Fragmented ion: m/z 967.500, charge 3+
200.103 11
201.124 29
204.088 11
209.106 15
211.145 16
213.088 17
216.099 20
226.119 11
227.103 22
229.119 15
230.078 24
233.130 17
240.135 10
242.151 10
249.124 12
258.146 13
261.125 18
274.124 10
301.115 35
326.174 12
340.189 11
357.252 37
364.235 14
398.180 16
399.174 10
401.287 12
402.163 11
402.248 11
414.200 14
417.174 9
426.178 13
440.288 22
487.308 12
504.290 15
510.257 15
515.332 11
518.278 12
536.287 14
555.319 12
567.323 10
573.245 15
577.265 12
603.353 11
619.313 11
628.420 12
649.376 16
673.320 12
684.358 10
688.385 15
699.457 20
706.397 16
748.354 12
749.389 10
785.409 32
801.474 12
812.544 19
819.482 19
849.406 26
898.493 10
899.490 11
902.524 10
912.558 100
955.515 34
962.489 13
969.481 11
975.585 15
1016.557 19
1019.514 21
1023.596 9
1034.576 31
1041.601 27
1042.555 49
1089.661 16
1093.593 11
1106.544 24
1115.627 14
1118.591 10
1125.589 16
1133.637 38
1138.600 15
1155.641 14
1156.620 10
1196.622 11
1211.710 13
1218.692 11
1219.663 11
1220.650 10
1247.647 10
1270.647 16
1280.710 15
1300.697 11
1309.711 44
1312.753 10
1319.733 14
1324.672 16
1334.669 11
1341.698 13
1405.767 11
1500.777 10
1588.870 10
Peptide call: EVLGHLGITNVFSGAADLSGITEDM[Oxidation]PLK
Posterior probability: 99%
Alternatives: nothing close
PTMs: oxidation on M25; Molecular formula: C127H206N32O43S; Calculated mass: 2899.4637 Da; Explained intensity: 40%; Bonds covered: 18 of 27
Peak identities:
int(GAA) 200.103
a2 201.124
int(SGA) 216.099
b2 229.119
int(LSG-H2O) 240.135
int(LSG) 258.146
y3 357.252
y4-CH4SO 440.288
y4 504.290
y9++ 510.257
b5-H2O 518.278
b5 536.287
y5-CH4SO 555.319
b11++ 567.323
y5 619.313
b6 649.376
b13++ 684.358
b7-H2O 688.385
b7 706.397
y6 748.354
y7-CH4SO 785.409
b8-H2O 801.474
b8 819.482
y7 849.406
y8-CH4SO 898.493
y8-CH4SO 13C 899.490
b9-H2O 902.524
y9-CH4SO 955.515
y8 962.489
b10-H2O 1016.557
y9 1019.514
b10 1034.576
y10 1106.544
b11-H2O 1115.627
b11 1133.637
b12 1280.710
y12 1334.669
y13-CH4SO 1341.698

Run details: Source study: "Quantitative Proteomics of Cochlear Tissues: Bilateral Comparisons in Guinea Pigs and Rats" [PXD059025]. Species in the dataset: Rattus norvegicus and Cavia porcellus. Sample details: run type: fraction series; material: cochlea (whole tissue); health: healthy; extract: SDS-PAGE in-gel trypsin digest; fraction: gel slice 4. Proteolysis was carried out with trypsin. Peptides were fragmented with HCD and the spectra were recorded on Q Exactive.